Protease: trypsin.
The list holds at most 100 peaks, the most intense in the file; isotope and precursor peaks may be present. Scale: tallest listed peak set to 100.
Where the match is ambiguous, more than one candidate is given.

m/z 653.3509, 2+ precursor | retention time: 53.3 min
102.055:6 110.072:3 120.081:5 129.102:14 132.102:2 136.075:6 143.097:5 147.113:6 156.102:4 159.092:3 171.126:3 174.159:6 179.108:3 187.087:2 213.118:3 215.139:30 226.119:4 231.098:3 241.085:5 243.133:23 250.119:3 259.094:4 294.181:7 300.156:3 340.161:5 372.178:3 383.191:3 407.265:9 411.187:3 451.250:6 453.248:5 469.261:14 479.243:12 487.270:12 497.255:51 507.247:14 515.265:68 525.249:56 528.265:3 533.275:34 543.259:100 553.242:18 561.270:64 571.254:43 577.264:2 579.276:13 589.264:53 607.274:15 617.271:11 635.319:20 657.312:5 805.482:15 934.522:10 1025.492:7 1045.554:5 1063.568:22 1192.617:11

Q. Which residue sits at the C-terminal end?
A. Lysine (K)

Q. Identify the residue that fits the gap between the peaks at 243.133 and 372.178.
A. The gap is 129.045, which matches glutamate (E), residue mass 129.043.

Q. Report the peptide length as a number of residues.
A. Residue count: 11.

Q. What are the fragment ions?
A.
a2 215.139
b2 243.133
y9 1063.568
y7 805.482
y1-H2O 129.102
y10 1192.617
y8 934.522
y3 407.265
y2 294.181
Imm-E 102.055
y1 147.113
Imm-F 120.081
y9-H2O 1045.554
b3 372.178

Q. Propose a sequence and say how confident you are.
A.
  IEEEGIEVLFK, 0.99

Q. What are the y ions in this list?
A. y1, y2, y3, y7, y8, y9 and y10.

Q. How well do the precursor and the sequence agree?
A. Calc. m/z 653.3505, error +0.7 ppm.

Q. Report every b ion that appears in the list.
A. b2 and b3.